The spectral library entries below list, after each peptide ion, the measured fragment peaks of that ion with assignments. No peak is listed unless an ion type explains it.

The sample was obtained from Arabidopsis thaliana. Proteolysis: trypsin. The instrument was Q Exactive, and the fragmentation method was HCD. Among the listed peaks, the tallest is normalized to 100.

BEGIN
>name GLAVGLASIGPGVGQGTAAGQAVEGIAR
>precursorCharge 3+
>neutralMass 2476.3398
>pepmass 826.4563
|m/z|Rel. Int.|annotation|
|---|---|---|
|143.117|16|a2|
|171.112|23|b2|
|173.128|11|internal SI-CO|
|175.118|31|y1|
|186.087|11|internal GQ|
|201.123|7|internal SI|
|212.102|9|internal GPG|
|242.149|52|b3|
|246.155|26|y2|
|257.125|7|internal AGQ|
|311.169|16|internal GPGV|
|313.223|14|a4|
|341.217|18|b4|
|398.240|9|b5|
|416.260|35|y4|
|483.330|14|a6|
|511.321|15|b6|
|545.303|31|y5|
|564.342|7|b7-H2O|
|582.353|19|b7|
|644.373|32|y6|
|651.376|9|b8-H2O|
|669.388|8|b8|
|715.405|43|y7|
|764.458|17|b9-H2O|
|782.475|7|b9|
|810.925|9|y18-H2O²⁺|
|811.429|14|y18-H2O²⁺ M+1|
|819.930|27|y18²⁺|
|839.933|12|y19-NH3²⁺|
|843.460|15|y8|
|848.444|30|y19²⁺|
|900.486|100|y9|
|971.528|67|y10|
|1042.566|40|y11|
|1143.604|17|y12|
|1182.611|8|y13-H2O|
|1200.629|33|y13|
|1367.700|8|y15-H2O|
|1385.702|25|y15|
END
Certainty: 99%

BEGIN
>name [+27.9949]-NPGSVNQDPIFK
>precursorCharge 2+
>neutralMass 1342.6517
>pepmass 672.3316
|m/z|Rel. Int.|annotation|
|---|---|---|
|120.081|58|imm(F)|
|129.102|30|y1-H2O|
|130.086|5|y1-NH3|
|147.113|24|y1|
|155.082|4|internal PG|
|159.112|16|internal SV-CO|
|183.148|3|internal PI-CO|
|187.107|19|internal SV|
|211.144|6|internal PI|
|212.102|12|a2|
|214.120|4|internal VN|
|224.102|14|internal PGS-H2O|
|240.098|32|b2|
|242.113|14|internal PGS|
|280.092|16|b3-NH3|
|294.180|46|y2|
|297.119|36|b3|
|356.156|6|a4|
|358.133|7|internal NQD|
|366.140|67|b4-H2O|
|367.130|11|b4-NH3|
|384.148|18|b4|
|465.208|11|b5-H2O|
|504.318|100|y4|
|592.307|10|y11-H2O²⁺|
|601.312|27|y11²⁺|
|619.340|17|y5|
|663.811|7|prec-NH3²⁺|
|730.375|7|y6-NH3|
|747.399|8|y6|
|844.411|9|y7-NH3|
|861.444|61|y7|
|960.508|27|y8|
|1047.549|21|y9|
|1104.568|19|y10|
END
Certainty: 90%

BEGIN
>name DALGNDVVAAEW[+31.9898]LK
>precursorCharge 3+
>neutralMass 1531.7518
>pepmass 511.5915
|m/z|Rel. Int.|annotation|
|---|---|---|
|129.102|10|y1-H2O|
|130.086|6|y1-NH3|
|143.081|7|internal AA|
|143.118|11|internal LG-CO|
|147.112|12|y1|
|159.076|44|a2|
|159.091|11|imm(W)|
|171.112|12|internal LG|
|171.148|3|internal VV-CO|
|172.071|5|internal GN|
|185.127|3|internal AL|
|187.071|36|b2|
|199.143|4|internal VV|
|201.086|5|internal AE|
|230.077|5|internal ND|
|260.196|9|y2|
|272.124|4|internal AAE|
|285.156|6|internal LGN|
|287.099|19|internal GND|
|300.155|17|b3|
|330.110|3|internal EW[+31.9898]-H2O|
|348.118|8|internal EW[+31.9898]|
|357.175|6|b4|
|375.195|3|y6²⁺|
|386.166|9|internal GNDV|
|400.182|29|internal LGND|
|419.154|19|internal AEW[+31.9898]|
|461.243|14|y3-NH3|
|471.218|4|b5|
|478.265|16|y3|
|490.191|12|internal AAEW[+31.9898]|
|568.231|6|b6-H2O|
|569.219|7|b6-NH3|
|586.244|34|b6|
|589.295|7|y4-H2O|
|607.307|31|y4|
|657.320|6|a7|
|667.301|3|b7-H2O|
|668.288|11|b7-NH3|
|678.344|59|y5|
|685.313|13|b7|
|731.366|4|y6-H2O|
|749.380|100|y6|
|848.449|50|y7|
|947.515|4|y8|
END
Certainty: 90%